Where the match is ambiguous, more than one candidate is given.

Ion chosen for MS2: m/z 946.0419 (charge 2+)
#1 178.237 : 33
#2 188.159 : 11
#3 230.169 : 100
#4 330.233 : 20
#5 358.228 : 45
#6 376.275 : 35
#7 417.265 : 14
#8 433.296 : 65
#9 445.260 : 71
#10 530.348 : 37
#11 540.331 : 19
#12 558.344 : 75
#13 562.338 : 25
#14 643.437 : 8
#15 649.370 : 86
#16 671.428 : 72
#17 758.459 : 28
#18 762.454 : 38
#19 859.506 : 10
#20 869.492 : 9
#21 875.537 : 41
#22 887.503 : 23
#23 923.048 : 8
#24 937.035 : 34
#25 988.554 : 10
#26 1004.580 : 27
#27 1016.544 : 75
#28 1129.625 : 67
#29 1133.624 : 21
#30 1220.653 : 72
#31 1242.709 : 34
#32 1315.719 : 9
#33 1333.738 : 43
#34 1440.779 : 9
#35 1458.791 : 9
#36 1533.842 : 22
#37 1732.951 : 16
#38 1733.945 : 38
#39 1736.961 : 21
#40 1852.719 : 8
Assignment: [+229.1629]-QSIISEELISEGK[+229.1629]
Reliability: confident
Mods: a TMT 6/10/11-plex tag on the N-terminus and a TMT 6/10/11-plex tag on K13
Elemental formula: C77[13C]8H145N17[15N]2O28
Monoisotopic mass: 1890.0716 Da
Mass error: -1.2 ppm
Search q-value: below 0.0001
Protein match: Nudix hydrolase domain-containing protein (NUDT5, A0ABI7Z1V7)
Protein's organism: Felis catus
Measured neutral mass: 1890.069 Da
Order taken from the database: none
Fragment matches: 376.275: y1, 433.296: y2, 562.338: y3, 649.370: y4, 762.454: y5, 875.537: y6, 1004.580: y7, 1133.624: y8, 1220.653: y9, 1333.738: y10, 1533.842: y12, 358.228: b1, 445.260: b2, 558.344: b3, 671.428: b4, 758.459: b5, 887.503: b6, 1016.544: b7, 1129.625: b8, 1242.709: b9, 1458.791: b11, 1315.719: y10-H2O, 540.331: b3-H2O, 869.492: b6-H2O, 1440.779: b11-H2O, 330.233: a1, 417.265: a2, 530.348: a3, 643.437: a4, 859.506: a6, 988.554: a7, 937.035: precursor-H2O++, 230.169: tag ion

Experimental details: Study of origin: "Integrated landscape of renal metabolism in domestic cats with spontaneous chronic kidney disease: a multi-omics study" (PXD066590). Biological source: Felis catus. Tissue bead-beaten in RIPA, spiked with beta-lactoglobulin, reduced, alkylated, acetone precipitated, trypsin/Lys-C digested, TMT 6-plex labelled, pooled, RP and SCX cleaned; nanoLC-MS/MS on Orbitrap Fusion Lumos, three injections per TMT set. The sample: material: kidney cortex. The protease here was trypsin. MS used: Orbitrap Fusion Lumos.